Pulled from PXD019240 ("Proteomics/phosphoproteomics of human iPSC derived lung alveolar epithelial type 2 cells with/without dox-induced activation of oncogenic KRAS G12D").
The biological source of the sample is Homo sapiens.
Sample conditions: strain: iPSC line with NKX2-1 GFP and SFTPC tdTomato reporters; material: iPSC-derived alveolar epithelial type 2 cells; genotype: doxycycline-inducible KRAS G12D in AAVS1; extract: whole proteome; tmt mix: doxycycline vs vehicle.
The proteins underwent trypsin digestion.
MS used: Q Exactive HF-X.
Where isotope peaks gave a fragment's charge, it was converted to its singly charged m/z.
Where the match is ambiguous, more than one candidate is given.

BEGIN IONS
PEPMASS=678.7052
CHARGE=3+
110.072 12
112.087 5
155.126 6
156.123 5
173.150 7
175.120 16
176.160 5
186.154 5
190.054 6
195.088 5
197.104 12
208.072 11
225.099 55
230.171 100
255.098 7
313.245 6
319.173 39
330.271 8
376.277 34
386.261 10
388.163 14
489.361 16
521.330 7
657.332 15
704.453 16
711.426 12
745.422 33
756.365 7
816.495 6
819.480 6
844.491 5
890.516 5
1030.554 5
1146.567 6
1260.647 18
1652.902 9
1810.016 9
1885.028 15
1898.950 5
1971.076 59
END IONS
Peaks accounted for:
110.072 → immonium H
197.104 → a2
225.099 → b2
230.171 → intact tag
376.277 → y1
388.163 → b3
489.361 → y2
704.453 → y4
745.422 → b4
816.495 → a5
819.480 → y5
844.491 → b5
890.516 → y6
1030.554 → b7
1810.016 → y12
What it could be:
* SHYK(tmt)VGENADSQIK(tmt): 99%
Chemical formula: C83[13C]8H146N22[15N]2O28; Bonds covered: 10 of 13; Protein match: Histone H1.0 (H1-0, P07305); Location: 56-69